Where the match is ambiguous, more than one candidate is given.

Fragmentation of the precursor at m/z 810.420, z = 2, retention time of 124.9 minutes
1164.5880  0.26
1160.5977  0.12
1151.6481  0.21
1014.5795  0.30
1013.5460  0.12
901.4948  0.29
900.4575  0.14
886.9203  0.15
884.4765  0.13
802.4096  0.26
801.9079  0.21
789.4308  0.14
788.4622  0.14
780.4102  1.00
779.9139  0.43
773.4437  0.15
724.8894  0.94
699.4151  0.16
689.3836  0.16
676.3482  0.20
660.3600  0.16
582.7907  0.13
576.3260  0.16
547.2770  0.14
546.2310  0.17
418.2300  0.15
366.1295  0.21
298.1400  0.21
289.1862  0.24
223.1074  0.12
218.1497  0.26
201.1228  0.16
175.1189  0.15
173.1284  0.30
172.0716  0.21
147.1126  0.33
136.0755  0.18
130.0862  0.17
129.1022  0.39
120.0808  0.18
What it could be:
#1 (carb)-QPAEHLQLLEEAAK (prob. 99%)
Modifications: carbamylation on the N-terminus | Elemental formula: C70H114N20O24 | Monoisotopic mass: 1618.8315 Da | Share of listed intensity explained: 53% | Cleavages seen: 11 of 13 | From protein: DNA replication licensing factor MCM5 (MCM5, P33992) | Taxon: Homo sapiens | Order not shown by the fragments: P2-E4
Fragment annotation:
| m/z | ion |
|---|---|
| 724.8894 | y(13)(2+) |
| 129.1022 | y(1)-H2O |
| 147.1126 | y(1) |
| 1014.5795 | y(9) |
| 901.4948 | y(8) |
| 802.4096 | prec-NH3(2+)+i |
| 218.1497 | y(2) |
| 289.1862 | y(3) |
| 1151.6481 | y(10) |
| 801.9079 | prec-NH3(2+) |
| 172.0716 | b(1) |
| 298.1400 | int PAE |
| 130.0862 | y(1)-NH3 |
| 201.1228 | y(2)-NH3 |
| 576.3260 | y(10)(2+) |
| 660.3600 | y(6) |
| 773.4437 | y(7) |
| 418.2300 | y(4) |
| 547.2770 | y(5) |
| 884.4765 | y(8)-NH3 |

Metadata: The biological source of the sample is Homo sapiens. Proteolysis was carried out with trypsin. Fragmentation was carried out by HCD.